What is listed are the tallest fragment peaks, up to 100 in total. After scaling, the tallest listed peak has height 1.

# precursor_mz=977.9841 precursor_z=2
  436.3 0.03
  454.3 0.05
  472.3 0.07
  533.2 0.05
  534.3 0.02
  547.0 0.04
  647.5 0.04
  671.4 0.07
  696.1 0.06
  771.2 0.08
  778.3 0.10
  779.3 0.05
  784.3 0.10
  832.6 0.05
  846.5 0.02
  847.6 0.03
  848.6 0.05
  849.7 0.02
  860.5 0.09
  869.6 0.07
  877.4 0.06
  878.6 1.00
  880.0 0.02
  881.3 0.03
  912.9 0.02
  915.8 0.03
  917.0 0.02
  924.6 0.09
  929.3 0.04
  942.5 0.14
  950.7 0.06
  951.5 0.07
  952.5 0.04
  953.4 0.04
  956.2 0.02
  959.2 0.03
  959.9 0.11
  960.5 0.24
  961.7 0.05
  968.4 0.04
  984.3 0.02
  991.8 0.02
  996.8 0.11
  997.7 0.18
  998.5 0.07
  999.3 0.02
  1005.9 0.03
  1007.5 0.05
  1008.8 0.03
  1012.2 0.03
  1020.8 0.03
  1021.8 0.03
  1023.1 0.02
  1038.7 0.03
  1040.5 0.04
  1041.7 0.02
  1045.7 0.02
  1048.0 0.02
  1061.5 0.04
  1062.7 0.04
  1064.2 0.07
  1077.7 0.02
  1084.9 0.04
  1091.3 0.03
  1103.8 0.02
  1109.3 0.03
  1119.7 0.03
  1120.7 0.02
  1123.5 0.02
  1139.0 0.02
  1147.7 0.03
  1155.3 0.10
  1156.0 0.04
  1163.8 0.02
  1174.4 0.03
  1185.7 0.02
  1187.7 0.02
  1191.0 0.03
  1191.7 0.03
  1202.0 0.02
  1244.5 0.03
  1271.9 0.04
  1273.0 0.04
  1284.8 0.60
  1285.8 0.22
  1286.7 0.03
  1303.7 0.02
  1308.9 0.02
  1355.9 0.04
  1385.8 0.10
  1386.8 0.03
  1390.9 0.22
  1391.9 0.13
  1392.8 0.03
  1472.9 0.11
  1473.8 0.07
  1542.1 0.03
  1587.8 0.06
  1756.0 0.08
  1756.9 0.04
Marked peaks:
ion	m/z
y5	647.5
b7	671.4
y6	778.3
y6+i	779.3
y7-NH3	860.5
y15^2	878.6
y16^2	942.5
y8	1040.5
y8+i	1041.7
y9	1187.7
y10	1284.8
y10+i	1285.8
b12	1308.9
y11	1385.8
y11+i	1386.8
y12	1472.9
y12+i	1473.8
y13	1587.8
y15	1756.0
y15+i	1756.9
First choice: AKPADSTPFYVMTELER
Chance of being right: 99%
Modifications: none
Chemical formula: C87H135N21O28S
Intensity explained: 44%
Bonds covered: 10 of 16
Protein: Uncharacterized protein (CHLRE_07g313450v5, A0A2K3DII2)
Protein positions: 420-436
Residues the ladder does not order: P3-A4, Y10-V11, T13-R17

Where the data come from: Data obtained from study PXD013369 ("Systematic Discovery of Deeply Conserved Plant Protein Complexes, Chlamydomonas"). The biological source of the sample is Chlamydomonas reinhardtii. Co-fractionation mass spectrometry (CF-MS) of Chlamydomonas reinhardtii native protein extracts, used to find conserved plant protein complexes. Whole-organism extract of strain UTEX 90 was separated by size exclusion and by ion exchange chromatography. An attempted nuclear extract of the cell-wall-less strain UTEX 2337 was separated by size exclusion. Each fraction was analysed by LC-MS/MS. Recorded for this sample: run type: fraction series; strain: UTEX 2337 (cell wall-less); material: whole cells; extract: nuclear extract (CelLytic PN kit); method: size exclusion fractionation (BioSep-SEC-s4000), Orbitrap Fusion; fraction: 27. Proteins were subjected to digestion with trypsin. Low-resolution MS/MS; allow 0.5 m/z on fragment masses.